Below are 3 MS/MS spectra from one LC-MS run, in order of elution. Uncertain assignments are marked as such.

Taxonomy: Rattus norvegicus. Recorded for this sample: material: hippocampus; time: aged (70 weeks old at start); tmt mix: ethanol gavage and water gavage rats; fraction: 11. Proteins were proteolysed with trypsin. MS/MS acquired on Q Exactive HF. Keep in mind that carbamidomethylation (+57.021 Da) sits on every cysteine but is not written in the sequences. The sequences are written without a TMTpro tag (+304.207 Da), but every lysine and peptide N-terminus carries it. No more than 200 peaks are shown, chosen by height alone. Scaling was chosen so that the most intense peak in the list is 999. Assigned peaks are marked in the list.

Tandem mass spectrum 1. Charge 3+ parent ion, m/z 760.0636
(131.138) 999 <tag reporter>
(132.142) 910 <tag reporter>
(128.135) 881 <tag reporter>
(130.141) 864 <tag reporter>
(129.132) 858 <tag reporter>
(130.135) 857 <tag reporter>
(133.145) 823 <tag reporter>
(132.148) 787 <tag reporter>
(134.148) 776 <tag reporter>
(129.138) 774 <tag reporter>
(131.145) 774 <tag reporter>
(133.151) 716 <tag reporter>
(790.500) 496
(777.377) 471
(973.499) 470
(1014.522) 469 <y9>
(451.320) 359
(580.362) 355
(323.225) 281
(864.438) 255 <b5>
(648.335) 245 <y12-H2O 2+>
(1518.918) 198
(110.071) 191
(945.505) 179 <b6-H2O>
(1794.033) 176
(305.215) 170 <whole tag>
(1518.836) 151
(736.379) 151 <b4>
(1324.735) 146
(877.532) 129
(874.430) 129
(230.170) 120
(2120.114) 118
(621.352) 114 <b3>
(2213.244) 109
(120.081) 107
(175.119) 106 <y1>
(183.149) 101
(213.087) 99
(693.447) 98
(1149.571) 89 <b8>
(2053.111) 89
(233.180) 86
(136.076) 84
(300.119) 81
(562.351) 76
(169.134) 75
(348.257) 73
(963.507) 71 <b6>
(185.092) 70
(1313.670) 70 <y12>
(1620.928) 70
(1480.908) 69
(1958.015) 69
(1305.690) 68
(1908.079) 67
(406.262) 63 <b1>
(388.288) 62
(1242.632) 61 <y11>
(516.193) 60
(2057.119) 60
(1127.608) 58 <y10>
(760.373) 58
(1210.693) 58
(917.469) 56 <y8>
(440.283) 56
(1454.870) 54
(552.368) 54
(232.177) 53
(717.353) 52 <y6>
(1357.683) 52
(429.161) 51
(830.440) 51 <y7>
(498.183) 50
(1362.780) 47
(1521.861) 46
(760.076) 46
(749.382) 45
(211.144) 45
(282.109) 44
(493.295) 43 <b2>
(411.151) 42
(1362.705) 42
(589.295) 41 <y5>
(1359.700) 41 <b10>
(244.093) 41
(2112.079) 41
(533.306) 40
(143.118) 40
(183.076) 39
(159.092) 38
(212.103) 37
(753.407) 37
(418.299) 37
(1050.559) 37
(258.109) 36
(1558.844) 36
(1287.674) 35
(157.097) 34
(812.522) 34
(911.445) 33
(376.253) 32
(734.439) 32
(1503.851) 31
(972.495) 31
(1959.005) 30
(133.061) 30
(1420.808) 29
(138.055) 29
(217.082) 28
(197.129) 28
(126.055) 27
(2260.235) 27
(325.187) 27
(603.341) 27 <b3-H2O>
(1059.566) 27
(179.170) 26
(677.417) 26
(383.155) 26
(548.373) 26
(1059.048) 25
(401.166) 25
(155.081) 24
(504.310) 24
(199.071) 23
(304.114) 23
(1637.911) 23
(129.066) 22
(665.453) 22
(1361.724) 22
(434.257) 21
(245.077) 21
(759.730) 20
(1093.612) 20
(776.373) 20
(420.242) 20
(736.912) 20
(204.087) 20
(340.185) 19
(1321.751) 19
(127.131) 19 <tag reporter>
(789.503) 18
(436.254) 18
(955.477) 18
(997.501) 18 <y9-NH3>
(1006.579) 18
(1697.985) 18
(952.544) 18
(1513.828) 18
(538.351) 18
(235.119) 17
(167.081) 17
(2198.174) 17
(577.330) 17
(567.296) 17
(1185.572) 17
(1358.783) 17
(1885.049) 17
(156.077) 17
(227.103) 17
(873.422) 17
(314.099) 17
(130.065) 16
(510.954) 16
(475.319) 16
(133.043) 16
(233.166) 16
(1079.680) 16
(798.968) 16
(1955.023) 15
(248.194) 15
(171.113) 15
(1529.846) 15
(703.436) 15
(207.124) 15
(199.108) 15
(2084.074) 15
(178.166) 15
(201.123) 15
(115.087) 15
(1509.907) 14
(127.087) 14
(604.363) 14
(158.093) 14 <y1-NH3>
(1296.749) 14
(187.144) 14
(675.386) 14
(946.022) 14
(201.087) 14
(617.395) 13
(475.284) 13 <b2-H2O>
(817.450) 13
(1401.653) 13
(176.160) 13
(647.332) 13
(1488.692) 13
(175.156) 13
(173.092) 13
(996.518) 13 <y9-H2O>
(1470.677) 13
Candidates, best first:
1. TSQDQVADLPSLQGEVER at M+2, probability 0.99
PTMs: only the fixed ones
Explained intensity: 59%

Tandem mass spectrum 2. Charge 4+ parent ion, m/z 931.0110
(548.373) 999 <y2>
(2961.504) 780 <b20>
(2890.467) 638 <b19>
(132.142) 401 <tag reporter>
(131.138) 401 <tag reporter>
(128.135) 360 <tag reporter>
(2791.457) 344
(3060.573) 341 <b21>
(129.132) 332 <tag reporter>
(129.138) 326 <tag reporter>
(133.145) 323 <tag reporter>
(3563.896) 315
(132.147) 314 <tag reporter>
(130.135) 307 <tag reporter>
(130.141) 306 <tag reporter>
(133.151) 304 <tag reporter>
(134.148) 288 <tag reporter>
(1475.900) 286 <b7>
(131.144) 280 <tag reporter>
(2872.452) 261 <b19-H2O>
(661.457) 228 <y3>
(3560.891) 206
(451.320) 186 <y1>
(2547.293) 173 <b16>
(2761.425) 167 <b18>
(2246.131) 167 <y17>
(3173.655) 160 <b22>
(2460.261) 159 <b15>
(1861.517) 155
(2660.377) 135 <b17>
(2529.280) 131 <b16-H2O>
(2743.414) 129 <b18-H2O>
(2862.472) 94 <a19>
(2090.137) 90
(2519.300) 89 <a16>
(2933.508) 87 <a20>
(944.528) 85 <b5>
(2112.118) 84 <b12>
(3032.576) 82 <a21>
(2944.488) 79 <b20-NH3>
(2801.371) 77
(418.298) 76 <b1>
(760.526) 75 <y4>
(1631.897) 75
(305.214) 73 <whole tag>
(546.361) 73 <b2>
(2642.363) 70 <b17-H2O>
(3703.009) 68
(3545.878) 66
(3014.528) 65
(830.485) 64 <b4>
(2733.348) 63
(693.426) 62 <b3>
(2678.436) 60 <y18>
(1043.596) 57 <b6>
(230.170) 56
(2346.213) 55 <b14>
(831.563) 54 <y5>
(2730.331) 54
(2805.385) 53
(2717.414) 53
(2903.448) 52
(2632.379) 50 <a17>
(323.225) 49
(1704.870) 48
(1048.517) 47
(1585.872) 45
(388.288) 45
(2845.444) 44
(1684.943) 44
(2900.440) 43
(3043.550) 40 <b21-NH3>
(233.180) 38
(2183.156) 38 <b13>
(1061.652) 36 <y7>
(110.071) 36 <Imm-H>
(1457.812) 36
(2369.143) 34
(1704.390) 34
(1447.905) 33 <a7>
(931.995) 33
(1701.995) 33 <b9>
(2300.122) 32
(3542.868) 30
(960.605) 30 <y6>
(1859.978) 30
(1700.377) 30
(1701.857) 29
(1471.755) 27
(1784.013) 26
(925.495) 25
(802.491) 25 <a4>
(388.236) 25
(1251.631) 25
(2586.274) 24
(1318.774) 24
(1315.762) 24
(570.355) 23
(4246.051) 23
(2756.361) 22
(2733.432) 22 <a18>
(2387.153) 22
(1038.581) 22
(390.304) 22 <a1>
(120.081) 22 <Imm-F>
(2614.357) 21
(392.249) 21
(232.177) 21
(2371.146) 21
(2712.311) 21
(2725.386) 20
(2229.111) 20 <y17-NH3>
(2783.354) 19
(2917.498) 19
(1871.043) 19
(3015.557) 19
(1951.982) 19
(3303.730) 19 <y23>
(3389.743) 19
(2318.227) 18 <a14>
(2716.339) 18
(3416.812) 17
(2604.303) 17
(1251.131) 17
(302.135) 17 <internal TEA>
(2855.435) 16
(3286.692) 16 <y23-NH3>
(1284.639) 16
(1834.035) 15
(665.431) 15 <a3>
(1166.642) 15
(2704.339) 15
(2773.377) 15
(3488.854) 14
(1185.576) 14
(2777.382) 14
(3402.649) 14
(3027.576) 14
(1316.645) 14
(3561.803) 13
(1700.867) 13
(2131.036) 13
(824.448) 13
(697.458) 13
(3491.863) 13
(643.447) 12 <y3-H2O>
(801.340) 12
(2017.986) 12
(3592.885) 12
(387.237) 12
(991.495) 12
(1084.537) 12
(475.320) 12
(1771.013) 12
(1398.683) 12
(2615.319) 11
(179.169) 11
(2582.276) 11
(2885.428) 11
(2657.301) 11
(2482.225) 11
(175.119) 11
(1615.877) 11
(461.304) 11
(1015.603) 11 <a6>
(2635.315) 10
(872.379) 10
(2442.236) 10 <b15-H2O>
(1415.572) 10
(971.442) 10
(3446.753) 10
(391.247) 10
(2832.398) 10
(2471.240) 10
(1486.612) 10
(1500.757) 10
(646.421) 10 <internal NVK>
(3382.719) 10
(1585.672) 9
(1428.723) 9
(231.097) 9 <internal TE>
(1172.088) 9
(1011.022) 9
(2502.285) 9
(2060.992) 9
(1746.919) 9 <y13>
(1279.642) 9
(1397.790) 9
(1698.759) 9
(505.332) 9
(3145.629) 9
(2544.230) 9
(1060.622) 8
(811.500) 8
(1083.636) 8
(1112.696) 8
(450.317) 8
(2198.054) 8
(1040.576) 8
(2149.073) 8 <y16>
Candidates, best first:
1. IQFHNVKPECLDAYNSLTEAVLPK plus a sodium ion in place of a proton (+21.982 Da), site not determined, probability 0.90

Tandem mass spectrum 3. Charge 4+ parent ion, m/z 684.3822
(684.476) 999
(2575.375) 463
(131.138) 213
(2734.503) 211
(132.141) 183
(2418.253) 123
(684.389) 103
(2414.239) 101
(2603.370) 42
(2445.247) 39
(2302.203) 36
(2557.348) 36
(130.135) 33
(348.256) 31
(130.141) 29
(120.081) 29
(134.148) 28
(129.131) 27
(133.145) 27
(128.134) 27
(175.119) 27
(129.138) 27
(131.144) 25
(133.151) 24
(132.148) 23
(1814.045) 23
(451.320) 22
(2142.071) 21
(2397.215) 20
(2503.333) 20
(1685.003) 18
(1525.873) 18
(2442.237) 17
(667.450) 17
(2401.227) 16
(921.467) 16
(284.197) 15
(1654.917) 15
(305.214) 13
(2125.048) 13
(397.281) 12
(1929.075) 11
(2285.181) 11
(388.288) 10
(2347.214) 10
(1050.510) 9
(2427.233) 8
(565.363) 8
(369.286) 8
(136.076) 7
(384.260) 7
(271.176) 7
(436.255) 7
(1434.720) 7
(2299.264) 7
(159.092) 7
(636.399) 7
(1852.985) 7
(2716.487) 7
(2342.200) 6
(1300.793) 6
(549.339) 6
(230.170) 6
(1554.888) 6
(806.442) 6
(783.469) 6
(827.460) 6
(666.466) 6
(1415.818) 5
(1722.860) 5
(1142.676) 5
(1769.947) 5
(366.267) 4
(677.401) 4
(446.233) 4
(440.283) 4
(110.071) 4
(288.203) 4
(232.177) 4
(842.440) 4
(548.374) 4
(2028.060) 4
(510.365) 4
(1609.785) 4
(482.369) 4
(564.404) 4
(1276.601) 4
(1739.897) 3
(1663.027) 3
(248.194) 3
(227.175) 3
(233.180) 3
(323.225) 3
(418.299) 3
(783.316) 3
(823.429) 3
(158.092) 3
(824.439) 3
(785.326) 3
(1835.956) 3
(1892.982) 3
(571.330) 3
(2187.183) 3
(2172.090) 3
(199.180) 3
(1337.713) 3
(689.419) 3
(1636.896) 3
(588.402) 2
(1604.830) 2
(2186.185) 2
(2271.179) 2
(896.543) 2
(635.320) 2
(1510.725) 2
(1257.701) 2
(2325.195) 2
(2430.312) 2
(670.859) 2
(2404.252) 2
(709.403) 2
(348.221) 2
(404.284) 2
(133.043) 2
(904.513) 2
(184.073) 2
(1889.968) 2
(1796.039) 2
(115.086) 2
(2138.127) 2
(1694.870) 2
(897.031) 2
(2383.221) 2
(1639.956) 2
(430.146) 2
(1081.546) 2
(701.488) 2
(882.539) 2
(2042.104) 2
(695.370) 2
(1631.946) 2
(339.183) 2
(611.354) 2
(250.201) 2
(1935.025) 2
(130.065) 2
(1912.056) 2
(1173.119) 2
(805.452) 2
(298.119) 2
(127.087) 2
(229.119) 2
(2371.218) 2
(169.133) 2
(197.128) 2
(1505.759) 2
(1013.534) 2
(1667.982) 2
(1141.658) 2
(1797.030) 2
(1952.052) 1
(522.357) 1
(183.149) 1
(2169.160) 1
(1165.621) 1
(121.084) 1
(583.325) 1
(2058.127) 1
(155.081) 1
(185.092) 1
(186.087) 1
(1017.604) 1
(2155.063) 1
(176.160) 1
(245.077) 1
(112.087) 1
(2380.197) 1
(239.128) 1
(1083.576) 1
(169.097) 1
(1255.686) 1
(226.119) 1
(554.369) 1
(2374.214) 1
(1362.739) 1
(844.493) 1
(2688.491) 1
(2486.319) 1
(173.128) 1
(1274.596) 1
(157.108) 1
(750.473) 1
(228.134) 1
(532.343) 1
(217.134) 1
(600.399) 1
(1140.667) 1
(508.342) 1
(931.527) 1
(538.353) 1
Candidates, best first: unknown